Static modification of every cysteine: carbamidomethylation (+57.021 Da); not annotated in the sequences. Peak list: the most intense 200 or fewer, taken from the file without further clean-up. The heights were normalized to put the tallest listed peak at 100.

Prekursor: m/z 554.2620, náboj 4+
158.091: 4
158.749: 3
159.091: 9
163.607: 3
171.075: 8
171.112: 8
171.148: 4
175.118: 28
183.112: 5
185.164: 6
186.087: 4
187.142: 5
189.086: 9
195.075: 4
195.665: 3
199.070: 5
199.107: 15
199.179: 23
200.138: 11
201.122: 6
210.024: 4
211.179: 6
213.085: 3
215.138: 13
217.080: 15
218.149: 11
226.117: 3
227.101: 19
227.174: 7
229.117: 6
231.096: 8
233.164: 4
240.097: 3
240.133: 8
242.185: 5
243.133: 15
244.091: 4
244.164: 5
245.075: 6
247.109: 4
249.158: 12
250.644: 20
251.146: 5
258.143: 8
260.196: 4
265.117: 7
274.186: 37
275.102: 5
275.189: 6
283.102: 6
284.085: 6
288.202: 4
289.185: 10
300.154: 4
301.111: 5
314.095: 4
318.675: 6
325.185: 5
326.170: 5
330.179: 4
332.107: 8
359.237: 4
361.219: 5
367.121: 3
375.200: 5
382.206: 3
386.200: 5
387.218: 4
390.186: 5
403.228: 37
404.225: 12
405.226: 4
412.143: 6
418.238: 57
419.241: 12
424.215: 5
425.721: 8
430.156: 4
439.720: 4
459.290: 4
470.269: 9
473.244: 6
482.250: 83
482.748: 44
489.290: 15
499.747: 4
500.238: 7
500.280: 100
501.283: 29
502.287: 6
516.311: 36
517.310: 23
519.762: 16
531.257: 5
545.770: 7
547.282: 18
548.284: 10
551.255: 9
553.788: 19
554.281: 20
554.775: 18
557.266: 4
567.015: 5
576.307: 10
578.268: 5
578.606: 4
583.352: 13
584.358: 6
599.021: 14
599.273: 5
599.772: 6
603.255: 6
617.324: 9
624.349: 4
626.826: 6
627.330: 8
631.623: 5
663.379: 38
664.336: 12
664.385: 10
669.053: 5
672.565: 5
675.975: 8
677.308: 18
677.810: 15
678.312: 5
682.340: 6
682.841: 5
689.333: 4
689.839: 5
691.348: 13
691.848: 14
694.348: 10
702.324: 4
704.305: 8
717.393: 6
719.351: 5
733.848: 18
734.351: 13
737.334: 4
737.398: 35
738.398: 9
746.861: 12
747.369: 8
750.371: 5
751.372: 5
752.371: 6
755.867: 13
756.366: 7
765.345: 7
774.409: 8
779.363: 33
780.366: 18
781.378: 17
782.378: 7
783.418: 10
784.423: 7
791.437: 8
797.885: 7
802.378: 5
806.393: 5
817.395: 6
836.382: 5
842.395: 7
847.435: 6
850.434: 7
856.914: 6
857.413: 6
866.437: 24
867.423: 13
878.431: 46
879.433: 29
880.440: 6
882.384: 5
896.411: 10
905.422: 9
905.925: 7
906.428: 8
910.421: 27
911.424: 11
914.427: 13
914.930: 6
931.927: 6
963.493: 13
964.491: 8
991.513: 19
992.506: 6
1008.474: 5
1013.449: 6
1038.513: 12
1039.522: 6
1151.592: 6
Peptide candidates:
1. GLSEDTTEETLKESFEGSVR [firm, 99%]
Mods: none | Calculated mass: 2213.0336 Da | Intensity explained: 23% | Bond coverage: 17 of 19 | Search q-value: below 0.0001 | Protein: Nucleolin (Ncl, P09405) | Location: 575-594 | Neutral mass: 2213.019 Da | Order not shown by the fragments: G1-L2, E13-S14
Annotated peaks: 418.238 [y4+]; 274.186 [y2+]; 175.118 [y1+]; 910.421 [y8+]; 547.282 [y5+]; 519.762 [y9++]; 691.848 [y12++ 13C]; 914.427 [y16++]; 691.348 [y12++]; 755.867 [y13++]; 419.241 [y4+ 13C]; 746.861 [y13-H2O++]; 1038.513 [y9+]; 911.424 [y8+ 13C]; 548.284 [y5+ 13C]; 694.348 [y6+]; 576.307 [y10++]; 905.422 [y16-H2O++]; 171.112 [b2+]; 332.107 [int. SED]; 704.305 [b7+]; 627.330 [y11++ 13C]; 906.428 [y16-H2O++ 13C2]; 258.143 [b3+]; 240.133 [b3-H2O+]; 747.369 [y13-H2O++ 13C]; 905.925 [y16-H2O++ 13C]; 797.885 [y14-NH3++]; 756.366 [y13++ 13C]; 682.340 [y12-H2O++]; 275.189 [y2+ 13C]; 603.255 [b6+]; 857.413 [y15++ 13C]; 856.914 [y15++]; 914.930 [y16++ 13C]; 1151.592 [y10+]; 626.826 [y11++]; 1039.522 [y9+ 13C]; 361.219 [y3+]; 682.841 [y12-H2O++ 13C]; 806.393 [y14++]; 314.095 [int. SED-H2O]; 158.091 [y1-NH3+]

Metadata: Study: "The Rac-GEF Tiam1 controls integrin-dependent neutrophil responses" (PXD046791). Biological source: Mus musculus. The study asks how the Rac-GEF Tiam1 controls neutrophil adhesion, migration and effector responses. Proteins binding nucleotide-free GST-Rac1-G15A were pulled down from fMLP-stimulated wild type and Tiam1 knockout mouse neutrophils and identified by mass spectrometry. Conditions of this sample: material: neutrophils; treatment: fMLP; bait GST-Rac1-G15A; extract: GST-Rac1-G15A pull-down, high-pH reversed-phase fractions. Proteins were subjected to digestion with trypsin. Instrument: Orbitrap Fusion Lumos, HCD.